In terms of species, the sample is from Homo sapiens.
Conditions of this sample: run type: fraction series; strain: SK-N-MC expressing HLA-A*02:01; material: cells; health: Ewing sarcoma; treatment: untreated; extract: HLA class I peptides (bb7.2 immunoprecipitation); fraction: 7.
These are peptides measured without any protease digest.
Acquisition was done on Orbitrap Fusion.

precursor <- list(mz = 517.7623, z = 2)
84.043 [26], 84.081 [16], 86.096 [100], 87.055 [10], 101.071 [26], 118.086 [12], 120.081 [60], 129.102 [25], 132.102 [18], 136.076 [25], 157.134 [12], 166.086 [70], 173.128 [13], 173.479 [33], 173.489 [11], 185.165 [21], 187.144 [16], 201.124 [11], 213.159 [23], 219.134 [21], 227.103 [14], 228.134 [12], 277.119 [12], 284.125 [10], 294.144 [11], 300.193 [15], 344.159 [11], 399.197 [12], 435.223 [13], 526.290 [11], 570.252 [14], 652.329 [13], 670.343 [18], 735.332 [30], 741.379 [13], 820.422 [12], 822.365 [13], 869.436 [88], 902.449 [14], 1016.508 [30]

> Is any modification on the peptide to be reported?
Nope.

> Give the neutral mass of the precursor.
1033.510 Da. Working: subtract the proton mass 1.00728 from the m/z, then multiply by 2.

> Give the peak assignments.
y1 +F at 166.086 | y2 +Q at 294.144 | y7 at 735.332 | y8 +S at 822.365 | b2 +VL at 213.159 | b3 +S at 300.193 | b5 +PE at 526.290 | b7 +GS at 670.343 | b8 +A at 741.379 | b9 +Q at 869.436 | y2-NH3 at 277.119 | b7-H2O at 652.329 | a2 at 185.165 | internal LS-CO at 173.128 | internal LS at 201.124 | internal PE at 227.103 | internal PEG at 284.125 | internal GSAQ at 344.159 | internal PEGSAQ at 570.252 | immonium E-H2O at 84.043 | immonium L/I at 86.096 | immonium Q at 101.071 | immonium F at 120.081

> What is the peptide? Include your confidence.
1) VLSPEGSAQF | 99%

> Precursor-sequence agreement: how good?
The theoretical value, m/z 517.7613, yields a relative error of +2.0 ppm.

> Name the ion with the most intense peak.
mz=86.096; ion=immonium L/I; description=the immonium ion of leucine or isoleucine